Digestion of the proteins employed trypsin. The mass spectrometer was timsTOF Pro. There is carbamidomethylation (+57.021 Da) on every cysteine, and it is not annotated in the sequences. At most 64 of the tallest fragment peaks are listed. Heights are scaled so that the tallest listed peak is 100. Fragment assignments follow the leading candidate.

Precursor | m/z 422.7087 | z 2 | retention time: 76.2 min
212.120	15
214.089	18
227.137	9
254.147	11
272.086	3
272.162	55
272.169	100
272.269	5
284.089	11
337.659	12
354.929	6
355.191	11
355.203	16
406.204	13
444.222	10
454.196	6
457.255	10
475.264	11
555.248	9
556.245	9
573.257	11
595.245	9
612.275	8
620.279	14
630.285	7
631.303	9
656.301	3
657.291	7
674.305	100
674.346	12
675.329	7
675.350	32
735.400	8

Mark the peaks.
272.169 is y2, 444.222 is y4, 674.305 is y6, 337.659 is y6 2+, 272.162 is b3, 573.257 is b6, 556.245 is y5-NH3, 656.301 is y6-H2O, 657.291 is y6-NH3, 254.147 is b3-H2O, 555.248 is b6-H2O

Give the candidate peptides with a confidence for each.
{"GLTEGDPR": 0.85}

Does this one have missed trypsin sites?
No site was missed.